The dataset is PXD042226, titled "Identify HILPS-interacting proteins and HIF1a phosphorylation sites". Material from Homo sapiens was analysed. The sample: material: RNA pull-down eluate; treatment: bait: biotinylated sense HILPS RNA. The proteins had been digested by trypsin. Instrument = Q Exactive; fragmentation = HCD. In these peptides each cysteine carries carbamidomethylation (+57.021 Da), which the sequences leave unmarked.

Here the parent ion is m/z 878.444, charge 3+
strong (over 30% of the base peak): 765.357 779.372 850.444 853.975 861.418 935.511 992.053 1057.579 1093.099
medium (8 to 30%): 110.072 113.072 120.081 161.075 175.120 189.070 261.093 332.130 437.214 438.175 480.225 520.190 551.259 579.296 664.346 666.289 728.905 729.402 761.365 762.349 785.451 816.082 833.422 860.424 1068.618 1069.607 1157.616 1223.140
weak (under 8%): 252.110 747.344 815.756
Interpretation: GMMEAMLYHIMTRPGIPESSLLR (near certain)
Modified residues: none; Explained intensity: 43%; Bonds covered: 11 of 22; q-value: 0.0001; Protein: General transcription factor 3C polypeptide 1 (GTF3C1, Q12789); Protein positions: 2001-2023; Species: Homo sapiens; Order not fixed by the main ion series: G1-M2, M11-R13, P14-L22
Fragment matches:
y16++: 935.511
y18++: 1057.579
y19++: 1093.099
y17++: 992.053
y15++: 853.975
y20++: 1157.616
y14++: 785.451
y13++ isotope: 729.402
y13++: 728.905
b2+: 189.070
y1+: 175.120
y21++: 1223.140
y10+: 1068.618
immonium H: 110.072
a2+: 161.075
MEA internal: 332.130
b5+: 520.190
y21+++: 815.756